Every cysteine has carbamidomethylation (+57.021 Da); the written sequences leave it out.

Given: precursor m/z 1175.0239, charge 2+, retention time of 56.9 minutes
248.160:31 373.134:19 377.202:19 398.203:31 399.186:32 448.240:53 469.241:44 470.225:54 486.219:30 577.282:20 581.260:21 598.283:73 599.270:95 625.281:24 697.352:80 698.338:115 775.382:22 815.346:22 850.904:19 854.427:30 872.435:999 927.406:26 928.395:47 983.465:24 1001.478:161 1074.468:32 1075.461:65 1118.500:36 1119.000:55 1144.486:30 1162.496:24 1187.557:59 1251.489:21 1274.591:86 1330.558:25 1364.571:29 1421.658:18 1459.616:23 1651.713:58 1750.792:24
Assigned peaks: {"248.160": "y2", "377.202": "y3", "399.186": "internal PTEA", "448.240": "y4", "577.282": "y5", "625.281": "internal PPTEAE", "775.382": "y7", "854.427": "y8-H2O", "872.435": "y8", "928.395": "b9", "983.465": "y9-H2O", "1001.478": "y9", "1075.461": "b10", "1144.486": "b11-H2O", "1162.496": "b11", "1187.557": "y10", "1274.591": "y11", "1330.558": "b12-H2O", "1421.658": "y12", "1459.616": "b13-H2O", "1651.713": "y14", "1750.792": "y15"}
Candidate sequences:
- [Carbamyl]-ALNGAEVDDFSWEPPTEAETK - secure
Mods: carbamylation on the N-terminus; Molecular formula: C102H149N25O39; Explained intensity: 70%; Bonds covered: 12 of 20; Protein's organism: Homo sapiens

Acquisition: Species of origin: Homo sapiens. Digestion was done with trypsin. Ions fragmented via HCD.